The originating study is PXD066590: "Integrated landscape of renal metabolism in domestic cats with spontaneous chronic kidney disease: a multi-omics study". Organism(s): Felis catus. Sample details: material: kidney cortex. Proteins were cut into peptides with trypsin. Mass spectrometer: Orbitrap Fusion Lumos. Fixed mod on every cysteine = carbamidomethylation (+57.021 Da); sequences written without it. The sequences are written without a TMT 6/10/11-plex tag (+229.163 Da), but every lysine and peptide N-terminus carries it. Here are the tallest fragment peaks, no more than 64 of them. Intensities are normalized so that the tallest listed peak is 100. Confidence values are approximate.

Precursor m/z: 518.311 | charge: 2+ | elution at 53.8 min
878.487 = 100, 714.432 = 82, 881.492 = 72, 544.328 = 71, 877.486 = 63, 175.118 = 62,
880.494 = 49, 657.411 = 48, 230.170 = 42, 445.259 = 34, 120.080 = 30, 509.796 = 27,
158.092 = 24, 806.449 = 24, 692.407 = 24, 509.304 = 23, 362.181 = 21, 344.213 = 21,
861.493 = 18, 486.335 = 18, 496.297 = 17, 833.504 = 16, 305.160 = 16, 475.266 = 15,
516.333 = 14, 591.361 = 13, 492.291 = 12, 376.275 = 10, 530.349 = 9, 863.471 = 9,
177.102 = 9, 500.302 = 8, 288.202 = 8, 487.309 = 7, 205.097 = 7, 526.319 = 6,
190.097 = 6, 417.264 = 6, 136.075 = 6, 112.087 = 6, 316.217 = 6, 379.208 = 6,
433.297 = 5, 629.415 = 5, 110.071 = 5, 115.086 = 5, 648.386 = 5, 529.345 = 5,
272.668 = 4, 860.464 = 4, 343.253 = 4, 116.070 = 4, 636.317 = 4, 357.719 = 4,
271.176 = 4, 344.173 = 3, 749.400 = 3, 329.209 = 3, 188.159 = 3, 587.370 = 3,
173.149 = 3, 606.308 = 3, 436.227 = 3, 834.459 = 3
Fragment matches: 175.118 is y1; 379.208 is y3; 492.291 is y4; 591.361 is y5; 692.407 is y6; 344.213 is b1; 445.259 is b2; 544.328 is b3; 657.411 is b4; 714.432 is b5; 861.493 is b6; 158.092 is y1-NH3; 305.160 is y2-NH3; 362.181 is y3-NH3; 475.266 is y4-NH3; 526.319 is b3-H2O; 316.217 is a1; 417.264 is a2; 516.333 is a3; 629.415 is a4; 833.504 is a6; 509.304 is p-H2O 2+; 509.796 is p-NH3 2+; 177.102 is GF-CO internal; 205.097 is GF internal; 112.087 is immonium R-NH3; 120.080 is immonium F; 230.170 is whole tag
Candidates:
- NTVLGFR 99%
Chemical formula: C44[13C]4H79N12[15N]O12
Monoisotopic mass: 1034.6076 Da
Matched intensity: 58%
Cleavages seen: 6 of 6
Organism: Felis catus
Precursor neutral mass: 1034.607 Da